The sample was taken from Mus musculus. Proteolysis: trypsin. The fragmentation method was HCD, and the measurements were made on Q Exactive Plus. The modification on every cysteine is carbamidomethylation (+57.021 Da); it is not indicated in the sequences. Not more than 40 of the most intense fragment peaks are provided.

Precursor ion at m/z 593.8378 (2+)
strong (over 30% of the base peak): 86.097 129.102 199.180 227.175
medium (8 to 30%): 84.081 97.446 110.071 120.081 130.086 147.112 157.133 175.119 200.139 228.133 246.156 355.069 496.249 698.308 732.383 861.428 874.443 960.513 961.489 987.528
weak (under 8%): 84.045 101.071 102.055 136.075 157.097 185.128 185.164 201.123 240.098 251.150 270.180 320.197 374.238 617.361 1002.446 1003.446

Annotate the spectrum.
Imm-E-H2O (84.045), Imm-K-NH3 (84.081), Imm-L/I (86.097), Imm-E (102.055), y1-H2O (129.102), y1-NH3 (130.086), y1 (147.112), a2 (199.180), internal-LN-CO (200.139), b2 (227.175), internal-LN (228.133), y5 (617.361), y6 (732.383), y7 (861.428)

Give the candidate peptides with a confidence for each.
LLVEDLNKDK
Reliability: secure, 99%
Alternatives: none in contention